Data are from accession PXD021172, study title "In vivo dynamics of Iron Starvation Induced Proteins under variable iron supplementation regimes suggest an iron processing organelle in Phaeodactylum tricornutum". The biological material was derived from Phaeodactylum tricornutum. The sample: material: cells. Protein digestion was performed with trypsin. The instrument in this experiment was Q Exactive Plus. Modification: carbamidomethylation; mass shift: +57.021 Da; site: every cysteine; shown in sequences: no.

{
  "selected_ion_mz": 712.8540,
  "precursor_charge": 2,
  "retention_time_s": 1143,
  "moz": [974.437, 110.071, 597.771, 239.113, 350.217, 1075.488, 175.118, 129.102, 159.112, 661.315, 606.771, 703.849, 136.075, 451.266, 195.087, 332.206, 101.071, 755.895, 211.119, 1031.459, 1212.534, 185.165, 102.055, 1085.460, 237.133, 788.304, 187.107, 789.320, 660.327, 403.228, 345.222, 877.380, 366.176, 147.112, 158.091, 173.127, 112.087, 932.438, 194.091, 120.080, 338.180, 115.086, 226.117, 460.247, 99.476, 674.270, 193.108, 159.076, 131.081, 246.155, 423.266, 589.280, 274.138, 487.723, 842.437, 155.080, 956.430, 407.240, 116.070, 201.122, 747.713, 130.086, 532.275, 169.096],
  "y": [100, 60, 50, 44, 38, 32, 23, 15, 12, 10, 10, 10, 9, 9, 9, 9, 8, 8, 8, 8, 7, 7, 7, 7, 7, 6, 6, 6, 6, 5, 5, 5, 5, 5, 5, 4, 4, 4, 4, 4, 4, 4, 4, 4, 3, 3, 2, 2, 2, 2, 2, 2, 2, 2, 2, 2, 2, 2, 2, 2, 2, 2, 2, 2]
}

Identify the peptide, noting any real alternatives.
  LVHTPSEEEVER [high, 99%]

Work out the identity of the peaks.
- imm. E, 102.06
- imm. H, 110.07
- imm. R-NH3, 112.09
- y1-NH3+, 158.09
- y1+, 175.12
- a2+, 185.17
- int(HT-CO), 211.12
- int(VH), 237.13
- int(HT), 239.11
- b3-H2O+, 332.21
- int(VHT), 338.18
- b3+, 350.22
- y3+, 403.23
- a4+, 423.27
- b4+, 451.27
- y8++, 487.72
- y4+, 532.28
- y10-H2O++, 597.77
- y10++, 606.77
- y5+, 661.32
- parent-H2O++, 703.85
- y7+, 877.38
- y8-H2O+, 956.43
- y8+, 974.44
- y9+, 1075.49
- y10+, 1212.53

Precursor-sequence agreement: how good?
The error is -0.6 ppm relative to the theoretical m/z of 712.8544.